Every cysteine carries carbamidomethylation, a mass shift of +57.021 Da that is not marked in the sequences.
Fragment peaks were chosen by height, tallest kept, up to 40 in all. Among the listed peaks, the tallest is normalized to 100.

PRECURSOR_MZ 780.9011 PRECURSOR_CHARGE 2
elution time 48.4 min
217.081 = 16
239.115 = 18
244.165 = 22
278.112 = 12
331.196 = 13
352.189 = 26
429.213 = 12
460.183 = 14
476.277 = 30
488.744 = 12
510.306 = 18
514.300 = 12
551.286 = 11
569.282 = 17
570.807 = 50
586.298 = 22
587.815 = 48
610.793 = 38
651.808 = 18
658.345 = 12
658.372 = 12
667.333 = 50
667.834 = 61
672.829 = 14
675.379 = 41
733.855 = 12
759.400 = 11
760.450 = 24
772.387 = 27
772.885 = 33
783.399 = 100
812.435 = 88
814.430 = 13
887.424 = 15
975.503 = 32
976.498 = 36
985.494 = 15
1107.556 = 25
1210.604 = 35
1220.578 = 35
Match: NLLNMYHQALSTR [0.99]
Formula: C67H109N21O20S; Precursor mass error: -0.1 ppm; Protein match: Exocyst complex component 3 (EXOC3, O60645); Taxon: Homo sapiens
Fragment ions: y4 = 476.277, b5 = 586.298, y10(2+) = 610.793, y6-17 = 658.345, y11(2+) = 667.333, y11(2+)+i = 667.834, y6 = 675.379, parent-17(2+) = 772.387, parent-17(2+)+i = 772.885, y7 = 812.435, y8 = 975.503, y10 = 1220.578

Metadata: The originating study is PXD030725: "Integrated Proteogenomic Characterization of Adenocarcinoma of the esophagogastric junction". Biological source: Homo sapiens. The enzyme used for digestion was trypsin. These spectra were measured on autoflex.